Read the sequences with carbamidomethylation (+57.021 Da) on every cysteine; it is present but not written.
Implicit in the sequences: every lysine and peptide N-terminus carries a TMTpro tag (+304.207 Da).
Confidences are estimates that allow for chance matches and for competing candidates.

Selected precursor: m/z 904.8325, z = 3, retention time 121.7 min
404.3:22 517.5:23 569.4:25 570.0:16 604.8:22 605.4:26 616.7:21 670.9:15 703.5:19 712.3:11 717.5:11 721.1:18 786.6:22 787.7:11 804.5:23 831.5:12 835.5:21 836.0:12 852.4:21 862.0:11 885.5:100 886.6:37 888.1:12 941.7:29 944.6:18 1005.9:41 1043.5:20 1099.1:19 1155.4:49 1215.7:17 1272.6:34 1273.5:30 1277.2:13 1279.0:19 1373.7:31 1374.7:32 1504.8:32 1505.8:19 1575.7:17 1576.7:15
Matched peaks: 703.5 = y5, 831.5 = y6, 944.6 = y7, 1043.5 = y8, 1215.7 = y10, 1272.6 = y11, 1373.7 = y12, 1504.8 = y13, 1575.7 = y14, 616.7 = b3, 717.5 = b4, 804.5 = b5, 569.4 = b8(2+), 605.4 = b9(2+), 721.1 = b11(2+), 835.5 = b14(2+), 885.5 = b15(2+), 941.7 = b16(2+), 1005.9 = b17(2+), 786.6 = b5-H2O, 404.3 = y3 or b1, 517.5 = b2 or y4, 1155.4 = b19(2+) or y21(2+), 787.7 = b5-H2O isotope, 1273.5 = y11 isotope, 1374.7 = y12 isotope, 1505.8 = y13 isotope, 1576.7 = y14 isotope
Sequence: VLVTSVPHAMTGGDVLQWITQR (0.99)
Monoisotopic mass: 2711.4753 Da; Backbone bonds with an ion: 12 of 21; Precursor neutral mass: 2711.476 Da; Residues whose order the peaks leave open: V1-V3, V6-H8, G13-D14, W18-R22

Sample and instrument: Sample organism: Mus musculus. Sample details: material: retina; mixed conditions: nine mouse strains at 4, 12 and 18 months, both sexes, plus pooled carrier channel. Proteolysis: trypsin. Fragmentation was carried out by CID, with Orbitrap Eclipse as the instrument. MS2 resolution: low (0.5 m/z tolerance).